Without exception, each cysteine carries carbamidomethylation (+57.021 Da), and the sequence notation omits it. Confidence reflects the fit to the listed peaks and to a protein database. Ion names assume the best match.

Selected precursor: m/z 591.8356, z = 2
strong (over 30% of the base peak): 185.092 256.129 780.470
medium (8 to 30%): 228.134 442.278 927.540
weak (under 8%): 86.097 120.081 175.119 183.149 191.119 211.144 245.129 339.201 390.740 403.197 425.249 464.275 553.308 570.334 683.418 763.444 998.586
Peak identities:
L/I immonium: 86.097
F immonium: 120.081
y1: 175.119
int(PI-CO): 183.149
b2: 185.092
int(PI): 211.144
a3: 228.134
int(FP): 245.129
b3: 256.129
int(PIQ): 339.201
y7²⁺: 390.740
b4: 403.197
y4-NH3: 425.249
y4: 442.278
y8²⁺: 464.275
y5-NH3: 553.308
y5: 570.334
y6: 683.418
y7-NH3: 763.444
y7: 780.470
y8: 927.540
y9: 998.586
Putative peptide: [+42.0106]-AAAFPIQPVAR
Match probability: 99%
Mods: acetylation on the N-terminus
Precursor mass error: +0.8 ppm
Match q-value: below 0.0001
Protein's organism: Sordaria macrospora
Measured neutral mass: 1181.657 Da

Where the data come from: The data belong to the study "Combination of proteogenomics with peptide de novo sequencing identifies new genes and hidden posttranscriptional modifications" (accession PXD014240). The sample was prepared from Sordaria macrospora. The sample: strain: R19027 (wild type); genotype: wild type; genome: PRJNA391581; material: mycelium; time: 7 days; medium: BMM liquid medium; method: trypsin digestion, pH 8. Enzymatic digestion was performed using trypsin.